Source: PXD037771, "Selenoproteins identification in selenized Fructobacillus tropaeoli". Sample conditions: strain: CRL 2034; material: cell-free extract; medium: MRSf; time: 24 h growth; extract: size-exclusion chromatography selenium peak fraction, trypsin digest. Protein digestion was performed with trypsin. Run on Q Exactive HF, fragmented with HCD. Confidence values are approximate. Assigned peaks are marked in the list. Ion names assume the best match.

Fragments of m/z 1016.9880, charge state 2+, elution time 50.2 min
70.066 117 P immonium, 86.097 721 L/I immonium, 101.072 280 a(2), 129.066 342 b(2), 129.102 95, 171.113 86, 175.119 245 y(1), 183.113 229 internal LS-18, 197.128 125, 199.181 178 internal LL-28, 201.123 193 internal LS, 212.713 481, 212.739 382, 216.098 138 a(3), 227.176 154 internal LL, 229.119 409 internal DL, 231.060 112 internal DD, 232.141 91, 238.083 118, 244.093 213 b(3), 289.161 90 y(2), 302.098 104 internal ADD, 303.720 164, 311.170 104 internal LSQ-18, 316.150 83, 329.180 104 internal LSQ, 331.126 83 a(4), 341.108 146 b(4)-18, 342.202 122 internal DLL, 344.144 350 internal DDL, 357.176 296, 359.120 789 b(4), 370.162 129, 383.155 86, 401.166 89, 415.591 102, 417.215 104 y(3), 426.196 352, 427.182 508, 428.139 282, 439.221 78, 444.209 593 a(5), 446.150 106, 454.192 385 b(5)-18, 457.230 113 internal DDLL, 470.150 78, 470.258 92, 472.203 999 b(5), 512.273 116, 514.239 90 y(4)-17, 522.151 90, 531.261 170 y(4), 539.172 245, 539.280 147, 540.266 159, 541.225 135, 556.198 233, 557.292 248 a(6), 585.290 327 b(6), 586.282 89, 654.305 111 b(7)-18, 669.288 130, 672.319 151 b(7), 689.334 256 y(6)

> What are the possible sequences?
GADDLLSQPASAAFGTNQNR [0.99]

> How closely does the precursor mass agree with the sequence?
The calculated m/z equals 1016.9878; accordingly, the error equals +0.2 ppm.

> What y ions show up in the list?
y1, y2, y3, y4 and y6.

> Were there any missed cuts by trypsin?
No site was missed.